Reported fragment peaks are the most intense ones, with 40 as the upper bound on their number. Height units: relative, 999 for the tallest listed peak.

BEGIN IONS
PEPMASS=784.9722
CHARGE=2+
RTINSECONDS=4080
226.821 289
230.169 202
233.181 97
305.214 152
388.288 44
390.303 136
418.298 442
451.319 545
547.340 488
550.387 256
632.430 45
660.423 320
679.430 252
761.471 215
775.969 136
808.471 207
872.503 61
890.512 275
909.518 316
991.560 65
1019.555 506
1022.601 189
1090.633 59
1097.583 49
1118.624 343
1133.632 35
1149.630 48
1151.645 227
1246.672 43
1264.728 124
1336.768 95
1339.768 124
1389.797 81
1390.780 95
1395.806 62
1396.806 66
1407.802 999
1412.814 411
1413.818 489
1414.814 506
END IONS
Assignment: [TMTpro]-LELTEEVK[TMTpro] (99%)
Chemical formula: C58[13C]14H123N11[15N]4O22 | Error: -1.3 ppm | Matched intensity: 58% | Order not fixed by the main ion series: none
Fragment matches:
cleaved tag 305.214
a1+ 390.303
b1+ 418.298
y1+ 451.319
b2+ 547.340
y2+ 550.387
a3+ 632.430
b3+ 660.423
y3+ 679.430
b4+ 761.471
parent-H2O++ 775.969
y4+ 808.471
b5-H2O+ 872.503
b5+ 890.512
y5+ 909.518
a6+ 991.560
b6+ 1019.555
y6+ 1022.601
a7+ 1090.633
b7+ 1118.624
y7-H2O+ 1133.632
y7+ 1151.645

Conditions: The sample is from Bdellovibrio bacteriovorus HD100. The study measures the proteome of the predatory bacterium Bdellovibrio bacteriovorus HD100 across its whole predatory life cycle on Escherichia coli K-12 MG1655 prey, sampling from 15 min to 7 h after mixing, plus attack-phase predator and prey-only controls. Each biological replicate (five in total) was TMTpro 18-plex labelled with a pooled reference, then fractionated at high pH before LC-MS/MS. Recorded for this sample: strain: HD100 and K-12 MG1655; material: cell pellet; genotype: wild type; medium: Ca/HEPES buffer. Digestion enzyme: trypsin. Acquisition was done on Orbitrap Fusion Lumos.